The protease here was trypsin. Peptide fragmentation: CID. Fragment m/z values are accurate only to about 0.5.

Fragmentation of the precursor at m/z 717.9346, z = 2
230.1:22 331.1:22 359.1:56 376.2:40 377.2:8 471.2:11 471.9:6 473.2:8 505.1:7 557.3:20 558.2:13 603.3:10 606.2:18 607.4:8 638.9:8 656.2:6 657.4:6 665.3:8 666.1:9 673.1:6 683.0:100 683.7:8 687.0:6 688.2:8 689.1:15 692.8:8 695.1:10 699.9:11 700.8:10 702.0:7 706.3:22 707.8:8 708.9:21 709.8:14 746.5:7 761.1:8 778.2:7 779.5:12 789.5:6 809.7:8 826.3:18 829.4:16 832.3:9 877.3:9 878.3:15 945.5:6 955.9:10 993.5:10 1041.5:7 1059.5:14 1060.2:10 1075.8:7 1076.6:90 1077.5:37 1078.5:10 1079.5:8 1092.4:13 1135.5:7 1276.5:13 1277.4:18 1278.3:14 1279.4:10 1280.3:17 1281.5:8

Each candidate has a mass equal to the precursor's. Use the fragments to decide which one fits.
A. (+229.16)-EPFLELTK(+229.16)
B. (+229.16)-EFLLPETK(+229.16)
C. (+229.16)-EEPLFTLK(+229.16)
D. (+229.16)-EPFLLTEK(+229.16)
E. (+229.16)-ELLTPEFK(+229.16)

It's D: (+229.16)-EPFLLTEK(+229.16).

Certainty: probable, 90%
Peak annotations: 331.1 = a1; 359.1 = b1; 376.2 = y1; 377.2 = y1+i; 505.1 = y2; 603.3 = b3; 606.2 = y3; 607.4 = y3+i; 708.9 = precursor-H2O(2+); 829.4 = b5; 832.3 = y5; 1041.5 = b7-H2O; 1059.5 = b7; 1076.6 = y7; 1077.5 = y7+i